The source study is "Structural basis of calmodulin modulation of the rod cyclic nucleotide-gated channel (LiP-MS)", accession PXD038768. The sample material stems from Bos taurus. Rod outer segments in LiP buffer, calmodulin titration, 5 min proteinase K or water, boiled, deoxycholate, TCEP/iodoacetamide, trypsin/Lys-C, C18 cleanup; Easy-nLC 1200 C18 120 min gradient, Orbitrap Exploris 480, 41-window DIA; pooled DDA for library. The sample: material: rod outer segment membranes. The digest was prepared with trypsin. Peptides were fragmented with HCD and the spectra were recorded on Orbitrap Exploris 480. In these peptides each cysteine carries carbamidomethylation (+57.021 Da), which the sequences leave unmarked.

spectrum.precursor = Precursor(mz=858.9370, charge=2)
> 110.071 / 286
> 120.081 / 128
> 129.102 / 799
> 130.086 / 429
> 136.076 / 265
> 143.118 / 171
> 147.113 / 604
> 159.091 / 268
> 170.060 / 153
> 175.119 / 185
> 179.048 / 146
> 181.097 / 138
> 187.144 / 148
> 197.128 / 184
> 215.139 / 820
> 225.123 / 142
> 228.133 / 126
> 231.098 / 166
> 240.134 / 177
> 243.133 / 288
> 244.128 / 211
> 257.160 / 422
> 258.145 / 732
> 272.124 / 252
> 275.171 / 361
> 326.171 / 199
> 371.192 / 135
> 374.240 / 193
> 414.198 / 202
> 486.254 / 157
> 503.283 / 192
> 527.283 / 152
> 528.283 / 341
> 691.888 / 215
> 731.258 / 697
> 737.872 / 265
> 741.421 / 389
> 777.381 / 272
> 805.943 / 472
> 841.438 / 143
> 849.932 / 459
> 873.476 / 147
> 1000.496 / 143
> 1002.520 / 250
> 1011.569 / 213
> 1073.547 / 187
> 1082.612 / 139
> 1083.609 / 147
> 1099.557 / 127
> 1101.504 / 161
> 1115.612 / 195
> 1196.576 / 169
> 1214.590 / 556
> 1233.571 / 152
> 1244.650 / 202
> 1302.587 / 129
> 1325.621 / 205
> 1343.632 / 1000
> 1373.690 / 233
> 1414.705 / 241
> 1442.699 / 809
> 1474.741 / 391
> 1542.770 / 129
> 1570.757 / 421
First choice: ELTEELERVDEVQK (confidence 0.99)
Modifications: none
Elemental formula: C72H121N19O29
Calculated mass: 1715.8578 Da
Share of listed intensity explained: 63%
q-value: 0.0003
Protein: Oxygen-regulated protein 1 (RP1, F1N1W1)
Taxon: Bos taurus
Observed mass: 1715.859 Da
Order not fixed by the main ion series: E1-L2
Fragment ions:
b(11): 1343.632
a(2): 215.139
b(12): 1442.699
y(1)-H2O: 129.102
y(2)-NH3: 258.145
y(1): 147.113
b(10): 1214.590
precursor-H2O^2: 849.932
y(1)-NH3: 130.086
y(2)-H2O: 257.160
b(13): 1570.757
y(12): 1474.741
y(2): 275.171
b(2): 243.133
y(12)^2: 737.872
y(8): 1002.520
a(12): 1414.705
y(11): 1373.690
b(11)-H2O: 1325.621
y(10): 1244.650
b(3)-H2O: 326.171
y(9): 1115.612
y(3): 374.240
y(4): 503.283
b(10)-H2O: 1196.576
int(TE): 231.098
y(4)-NH3: 486.254
y(7): 873.476
b(8): 1000.496
b(2)-H2O: 225.123
a(13): 1542.770
b(9): 1099.557
int(VQ): 228.133